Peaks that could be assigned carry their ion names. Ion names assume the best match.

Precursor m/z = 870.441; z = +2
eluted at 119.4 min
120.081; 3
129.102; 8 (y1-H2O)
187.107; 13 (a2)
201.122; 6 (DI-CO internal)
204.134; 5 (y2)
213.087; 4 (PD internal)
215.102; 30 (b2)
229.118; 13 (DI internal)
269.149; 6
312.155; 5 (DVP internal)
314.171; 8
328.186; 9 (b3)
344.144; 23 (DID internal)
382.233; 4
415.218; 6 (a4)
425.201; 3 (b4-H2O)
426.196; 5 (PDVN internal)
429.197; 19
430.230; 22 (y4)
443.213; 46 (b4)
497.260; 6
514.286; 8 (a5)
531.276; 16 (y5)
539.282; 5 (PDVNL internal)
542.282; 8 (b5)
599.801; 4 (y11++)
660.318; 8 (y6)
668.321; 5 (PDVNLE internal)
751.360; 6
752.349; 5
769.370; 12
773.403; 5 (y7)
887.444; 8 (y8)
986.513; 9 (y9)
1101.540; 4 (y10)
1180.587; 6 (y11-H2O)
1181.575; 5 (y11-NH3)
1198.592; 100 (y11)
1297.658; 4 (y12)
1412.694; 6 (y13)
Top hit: VDIDVPDVNLETPEGK
Assignment confidence: very strong
Chemical formula: C75H122N18O29
Bond coverage: 12 of 15
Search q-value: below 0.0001
Order taken from the database: V1-D2, P13-E14, G15-K16

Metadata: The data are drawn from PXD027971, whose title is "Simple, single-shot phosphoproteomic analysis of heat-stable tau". The study covers Macaca mulatta and Rattus norvegicus. Heat-stable (boiled, high salt, beta-mercaptoethanol) brain lysate; DTT or TCEP reduction, iodoacetamide alkylation, trypsin digestion, C18 desalting; total or TiO2-enriched phosphopeptides; nanoAcquity C18 140 min gradient, Q Exactive Plus, top-20 DDA HCD. Conditions of this sample: material: dorsolateral prefrontal cortex; time: 25.3 years of age; age group: aged; extract: heat-stable fraction, total lysate (unenriched). Protease for the digest: trypsin.